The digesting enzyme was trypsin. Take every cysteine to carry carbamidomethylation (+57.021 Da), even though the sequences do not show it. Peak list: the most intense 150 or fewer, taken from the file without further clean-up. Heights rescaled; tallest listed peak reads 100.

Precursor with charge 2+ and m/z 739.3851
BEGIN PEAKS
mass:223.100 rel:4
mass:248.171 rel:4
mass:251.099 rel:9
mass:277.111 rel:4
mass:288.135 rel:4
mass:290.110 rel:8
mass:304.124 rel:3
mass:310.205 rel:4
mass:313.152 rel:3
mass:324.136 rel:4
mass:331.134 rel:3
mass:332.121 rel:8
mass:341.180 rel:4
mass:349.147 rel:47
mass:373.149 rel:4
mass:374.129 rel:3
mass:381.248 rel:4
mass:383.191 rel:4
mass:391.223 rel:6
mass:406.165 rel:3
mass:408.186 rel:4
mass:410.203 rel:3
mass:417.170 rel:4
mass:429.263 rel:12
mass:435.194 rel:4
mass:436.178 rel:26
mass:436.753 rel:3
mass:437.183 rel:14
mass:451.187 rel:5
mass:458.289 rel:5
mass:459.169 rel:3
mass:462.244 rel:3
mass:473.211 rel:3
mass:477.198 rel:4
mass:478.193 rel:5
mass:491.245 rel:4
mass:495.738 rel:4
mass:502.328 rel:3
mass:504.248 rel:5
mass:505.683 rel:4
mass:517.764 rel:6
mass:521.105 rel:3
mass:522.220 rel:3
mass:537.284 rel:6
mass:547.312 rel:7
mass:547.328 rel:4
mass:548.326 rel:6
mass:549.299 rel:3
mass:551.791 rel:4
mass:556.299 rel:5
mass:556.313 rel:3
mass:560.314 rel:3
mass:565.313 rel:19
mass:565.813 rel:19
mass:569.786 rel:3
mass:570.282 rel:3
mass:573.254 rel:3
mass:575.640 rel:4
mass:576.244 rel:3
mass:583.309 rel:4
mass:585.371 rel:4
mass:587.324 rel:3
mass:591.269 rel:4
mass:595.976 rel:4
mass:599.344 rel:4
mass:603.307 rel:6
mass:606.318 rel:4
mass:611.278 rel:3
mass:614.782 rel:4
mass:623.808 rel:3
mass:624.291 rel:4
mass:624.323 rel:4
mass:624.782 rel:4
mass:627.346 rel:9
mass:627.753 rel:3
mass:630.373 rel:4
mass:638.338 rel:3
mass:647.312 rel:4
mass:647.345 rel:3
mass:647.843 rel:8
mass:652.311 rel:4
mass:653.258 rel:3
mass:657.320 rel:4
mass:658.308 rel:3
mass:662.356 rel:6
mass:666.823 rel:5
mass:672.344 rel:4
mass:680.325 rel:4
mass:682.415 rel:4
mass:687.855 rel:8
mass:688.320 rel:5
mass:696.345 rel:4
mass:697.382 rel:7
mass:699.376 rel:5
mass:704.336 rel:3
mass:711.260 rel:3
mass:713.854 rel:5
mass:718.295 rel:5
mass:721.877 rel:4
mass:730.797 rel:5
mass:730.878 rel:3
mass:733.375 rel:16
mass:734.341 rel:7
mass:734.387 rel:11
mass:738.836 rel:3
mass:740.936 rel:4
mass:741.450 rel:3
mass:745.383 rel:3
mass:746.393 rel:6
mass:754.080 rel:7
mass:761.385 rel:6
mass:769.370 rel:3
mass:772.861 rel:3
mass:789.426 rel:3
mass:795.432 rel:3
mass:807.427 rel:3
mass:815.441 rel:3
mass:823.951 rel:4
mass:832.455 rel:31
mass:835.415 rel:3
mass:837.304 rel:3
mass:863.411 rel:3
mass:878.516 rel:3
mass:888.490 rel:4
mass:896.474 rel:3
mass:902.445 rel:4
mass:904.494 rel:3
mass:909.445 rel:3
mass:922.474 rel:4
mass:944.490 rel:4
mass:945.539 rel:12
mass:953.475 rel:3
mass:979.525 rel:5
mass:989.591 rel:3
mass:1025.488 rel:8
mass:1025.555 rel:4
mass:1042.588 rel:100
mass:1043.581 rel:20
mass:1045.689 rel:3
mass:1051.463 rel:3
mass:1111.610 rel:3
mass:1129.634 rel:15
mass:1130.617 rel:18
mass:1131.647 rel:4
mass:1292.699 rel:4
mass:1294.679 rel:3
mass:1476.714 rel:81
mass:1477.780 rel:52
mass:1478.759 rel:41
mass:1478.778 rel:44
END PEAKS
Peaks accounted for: 331.134 = b3-H2O, 332.121 = b3-NH3, 349.147 = b3, 373.149 = int(ADW), 381.248 = int(PLVA), 408.186 = a4, 436.178 = b4, 437.183 = b4 M+1, 547.328 = y4, 556.313 = y10-H2O^2+, 565.313 = y10^2+, 565.813 = y10^2+ M+1, 638.338 = y11-NH3^2+, 662.356 = y5, 730.878 = p-NH3^2+, 733.375 = y6, 745.383 = b7, 815.441 = y7-NH3, 832.455 = y7, 945.539 = y8, 1025.555 = y9-NH3, 1042.588 = y9, 1111.610 = y10-H2O, 1129.634 = y10, 1292.699 = y11
Rank 1: NAYSPLVADWLTK, high
PTMs: none; Monoisotopic mass: 1476.7613 Da; Precursor mass error: -3.8 ppm; Intensity explained: 32%; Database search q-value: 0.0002; Precursor neutral mass: 1476.756 Da; Order taken from the database: N1-A2, W10-K13